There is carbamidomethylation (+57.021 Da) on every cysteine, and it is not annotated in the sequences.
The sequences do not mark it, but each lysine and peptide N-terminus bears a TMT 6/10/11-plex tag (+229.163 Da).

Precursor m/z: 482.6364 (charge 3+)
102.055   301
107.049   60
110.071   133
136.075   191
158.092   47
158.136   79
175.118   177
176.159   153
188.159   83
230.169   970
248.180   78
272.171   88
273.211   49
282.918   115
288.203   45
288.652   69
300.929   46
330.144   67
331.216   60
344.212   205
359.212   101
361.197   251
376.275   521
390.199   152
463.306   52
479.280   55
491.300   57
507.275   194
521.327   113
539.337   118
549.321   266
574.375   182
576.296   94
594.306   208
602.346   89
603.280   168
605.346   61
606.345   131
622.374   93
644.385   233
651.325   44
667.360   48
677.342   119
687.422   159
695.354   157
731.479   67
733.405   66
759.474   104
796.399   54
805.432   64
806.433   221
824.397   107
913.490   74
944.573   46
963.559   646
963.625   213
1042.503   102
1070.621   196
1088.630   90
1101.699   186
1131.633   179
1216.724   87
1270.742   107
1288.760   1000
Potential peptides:
1. DGKPVDK [fairly confident]
Chemical formula: C56[13C]12H115N12[15N]3O18
Share of listed intensity explained: 24%
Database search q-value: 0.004
Taxon: Nematostella vectensis
Order not shown by the fragments: G2-K3, P4-V5
Matched peaks: 230.169 (tag ion), 344.212 (y4++), 376.275 (y1+), 491.300 (y2+), 687.422 (y4+), 731.479 (a3+), 759.474 (b3+), 1070.621 (b6+), 1101.699 (y6+)

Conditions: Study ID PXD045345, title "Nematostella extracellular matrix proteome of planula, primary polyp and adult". This one is from Nematostella vectensis. Recorded for this sample: material: decellularized mesoglea (extracellular matrix). The protein sample was treated with trypsin for digestion. The peptides were measured on Q Exactive.